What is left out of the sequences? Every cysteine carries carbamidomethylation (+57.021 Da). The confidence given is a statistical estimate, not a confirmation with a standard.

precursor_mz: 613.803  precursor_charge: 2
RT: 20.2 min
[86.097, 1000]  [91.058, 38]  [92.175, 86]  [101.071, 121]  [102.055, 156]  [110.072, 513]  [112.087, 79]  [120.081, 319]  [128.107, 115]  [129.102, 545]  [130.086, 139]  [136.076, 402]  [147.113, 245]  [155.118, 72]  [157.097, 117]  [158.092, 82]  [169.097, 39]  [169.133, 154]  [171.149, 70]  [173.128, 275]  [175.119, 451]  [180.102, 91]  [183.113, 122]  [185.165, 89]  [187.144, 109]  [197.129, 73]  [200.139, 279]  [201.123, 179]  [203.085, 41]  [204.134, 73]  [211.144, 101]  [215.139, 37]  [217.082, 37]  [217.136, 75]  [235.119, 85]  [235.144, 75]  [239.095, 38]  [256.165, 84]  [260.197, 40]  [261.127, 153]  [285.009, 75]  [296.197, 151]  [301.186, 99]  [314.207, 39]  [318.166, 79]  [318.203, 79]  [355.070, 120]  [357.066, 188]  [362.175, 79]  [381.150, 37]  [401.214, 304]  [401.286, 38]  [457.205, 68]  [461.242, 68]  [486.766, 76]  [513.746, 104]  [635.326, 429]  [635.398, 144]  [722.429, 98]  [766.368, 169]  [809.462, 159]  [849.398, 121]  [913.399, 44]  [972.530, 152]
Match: VTIM[+15.9949]MPHPER, 0.99
Formula: C52H87N15O15S2 | Calculated mass: 1225.5947 Da | Intensity explained: 51% | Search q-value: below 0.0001 | Protein: Phosphoribosylformylglycinamidine synthase (purL, B6EH08) | Residues: 1268-1277 | Order not shown by the fragments: V1-T2, P6-H7, P8-E9
Annotation: 175.119 -> y1, 401.214 -> y3, 635.326 -> y5, 318.166 -> y5++, 766.368 -> y6, 913.399 -> y7, 457.205 -> y7++, 513.746 -> y8++, 201.123 -> b2, 314.207 -> b3, 461.242 -> b4, 158.092 -> y1-NH3, 849.398 -> y7-CH4SO, 183.113 -> b2-H2O, 296.197 -> b3-H2O, 173.128 -> a2, 187.144 -> int. TI-CO, 197.129 -> int. TI-H2O, 215.139 -> int. TI, 235.119 -> int. PH, 261.127 -> int. IM[+15.9949], 362.175 -> int. TIM[+15.9949], 86.097 -> imm(L/I), 102.055 -> imm(E), 110.072 -> imm(H), 112.087 -> imm(R-NH3)

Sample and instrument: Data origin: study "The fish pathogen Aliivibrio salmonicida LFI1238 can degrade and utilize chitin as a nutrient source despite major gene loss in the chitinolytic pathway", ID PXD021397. The sample was taken from Aliivibrio salmonicida LFI1238. Experimental condition: strain: LFI1238; medium: minimal medium with 1% beta-chitin as sole carbon source; time: mid-exponential phase. Peptides were produced with trypsin as the protease. The instrument in this experiment was Q Exactive; ions were fragmented by HCD.